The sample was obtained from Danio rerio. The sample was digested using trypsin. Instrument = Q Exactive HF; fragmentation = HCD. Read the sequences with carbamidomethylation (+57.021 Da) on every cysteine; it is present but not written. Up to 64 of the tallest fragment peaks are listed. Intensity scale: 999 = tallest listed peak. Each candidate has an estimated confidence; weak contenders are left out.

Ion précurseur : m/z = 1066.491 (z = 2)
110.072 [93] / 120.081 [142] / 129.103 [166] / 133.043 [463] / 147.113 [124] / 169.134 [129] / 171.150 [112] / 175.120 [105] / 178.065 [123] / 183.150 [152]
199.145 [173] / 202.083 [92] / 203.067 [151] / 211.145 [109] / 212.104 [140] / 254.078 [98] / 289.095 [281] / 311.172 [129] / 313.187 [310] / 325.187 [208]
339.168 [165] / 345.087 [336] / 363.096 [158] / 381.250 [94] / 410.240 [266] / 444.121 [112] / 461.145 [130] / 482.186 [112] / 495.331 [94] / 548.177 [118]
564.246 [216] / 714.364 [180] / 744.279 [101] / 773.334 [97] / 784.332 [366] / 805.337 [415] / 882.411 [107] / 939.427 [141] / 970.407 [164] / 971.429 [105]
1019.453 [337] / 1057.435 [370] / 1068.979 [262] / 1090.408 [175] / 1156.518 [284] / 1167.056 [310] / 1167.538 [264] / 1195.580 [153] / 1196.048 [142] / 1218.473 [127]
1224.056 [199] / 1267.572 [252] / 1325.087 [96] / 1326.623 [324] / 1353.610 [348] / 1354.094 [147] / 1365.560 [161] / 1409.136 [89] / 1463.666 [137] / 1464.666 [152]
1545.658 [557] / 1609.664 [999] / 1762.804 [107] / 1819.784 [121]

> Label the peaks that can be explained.
| m/z | ion |
|---|---|
| 120.081 | immonium F |
| 133.043 | immonium C(cam) |
| 171.150 | a2 |
| 175.120 | y1 |
| 199.145 | b2 |
| 311.172 | int. VNP |
| 313.187 | b3 |
| 325.187 | int. NPL |
| 410.240 | b4 |
| 482.186 | y3 |
| 744.279 | y5 |
| 773.334 | y12-CH4SO++ |
| 805.337 | y12++ |
| 1090.408 | y8 |
| 1218.473 | y9 |
| 1365.560 | y10 |
| 1545.658 | y12-CH4SO |
| 1609.664 | y12 |
| 1819.784 | y14 |

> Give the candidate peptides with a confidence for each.
VVNPLPFFQSCVFDM[+15.9949]CR - 0.99
Likely also present: DSCQGDSGGPVVCNGELHGIVSWGYGCAEK, charge 3, m/z 1065.79; its peaks: y1 147.113, b2 203.067, b3 363.096, b5 548.177, y5 564.246, y7 784.332, y8 970.407, y10 1156.518, y12 1326.623